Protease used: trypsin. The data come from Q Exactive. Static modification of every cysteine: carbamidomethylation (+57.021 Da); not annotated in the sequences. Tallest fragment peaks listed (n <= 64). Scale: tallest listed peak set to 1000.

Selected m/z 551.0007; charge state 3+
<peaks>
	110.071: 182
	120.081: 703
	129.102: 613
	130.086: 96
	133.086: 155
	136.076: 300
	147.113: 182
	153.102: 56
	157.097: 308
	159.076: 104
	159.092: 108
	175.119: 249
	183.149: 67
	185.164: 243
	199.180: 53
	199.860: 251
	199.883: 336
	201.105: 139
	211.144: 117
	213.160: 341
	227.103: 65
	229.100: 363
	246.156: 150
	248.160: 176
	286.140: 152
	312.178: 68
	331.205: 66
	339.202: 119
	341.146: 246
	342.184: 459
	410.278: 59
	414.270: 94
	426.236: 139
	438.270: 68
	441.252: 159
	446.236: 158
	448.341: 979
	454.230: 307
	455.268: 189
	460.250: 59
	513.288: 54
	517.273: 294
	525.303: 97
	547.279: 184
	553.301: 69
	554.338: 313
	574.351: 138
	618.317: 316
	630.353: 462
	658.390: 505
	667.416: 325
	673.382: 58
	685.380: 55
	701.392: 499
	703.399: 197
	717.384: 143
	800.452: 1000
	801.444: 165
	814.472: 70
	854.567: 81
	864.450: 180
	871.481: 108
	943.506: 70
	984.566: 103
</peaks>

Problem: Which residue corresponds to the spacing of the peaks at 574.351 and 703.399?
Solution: The interval measures 129.048 and matches glutamate (E), residue mass 129.043.

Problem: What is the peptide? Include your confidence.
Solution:
1. VLIPMLLAPENLVTK: confident, 99%

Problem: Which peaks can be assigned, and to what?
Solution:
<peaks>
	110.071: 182 [unassigned]
	120.081: 703 [unassigned]
	129.102: 613 [y1-H2O]
	130.086: 96 [y1-NH3]
	133.086: 155 [unassigned]
	136.076: 300 [unassigned]
	147.113: 182 [y1]
	153.102: 56 [unassigned]
	157.097: 308 [unassigned]
	159.076: 104 [unassigned]
	159.092: 108 [unassigned]
	175.119: 249 [unassigned]
	183.149: 67 [unassigned]
	185.164: 243 [a2]
	199.180: 53 [unassigned]
	199.860: 251 [unassigned]
	199.883: 336 [unassigned]
	201.105: 139 [unassigned]
	211.144: 117 [unassigned]
	213.160: 341 [b2]
	227.103: 65 [unassigned]
	229.100: 363 [unassigned]
	246.156: 150 [unassigned]
	248.160: 176 [y2]
	286.140: 152 [unassigned]
	312.178: 68 [unassigned]
	331.205: 66 [unassigned]
	339.202: 119 [unassigned]
	341.146: 246 [internal-PEN]
	342.184: 459 [internal-IPM]
	410.278: 59 [unassigned]
	414.270: 94 [unassigned]
	426.236: 139 [unassigned]
	438.270: 68 [unassigned]
	441.252: 159 [unassigned]
	446.236: 158 [unassigned]
	448.341: 979 [unassigned]
	454.230: 307 [internal-PENL]
	455.268: 189 [internal-LIPM]
	460.250: 59 [unassigned]
	513.288: 54 [unassigned]
	517.273: 294 [unassigned]
	525.303: 97 [unassigned]
	547.279: 184 [unassigned]
	553.301: 69 [internal-PENLV]
	554.338: 313 [b5]
	574.351: 138 [y5]
	618.317: 316 [unassigned]
	630.353: 462 [unassigned]
	658.390: 505 [unassigned]
	667.416: 325 [b6]
	673.382: 58 [unassigned]
	685.380: 55 [y6-H2O]
	701.392: 499 [unassigned]
	703.399: 197 [y6]
	717.384: 143 [unassigned]
	800.452: 1000 [y7]
	801.444: 165 [unassigned]
	814.472: 70 [unassigned]
	854.567: 81 [unassigned]
	864.450: 180 [unassigned]
	871.481: 108 [y8]
	943.506: 70 [unassigned]
	984.566: 103 [y9]
</peaks>

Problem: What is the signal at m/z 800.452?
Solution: m/z 800.452 is assigned as y7, that is, the last 7 residues (PENLVTK), charge 1+.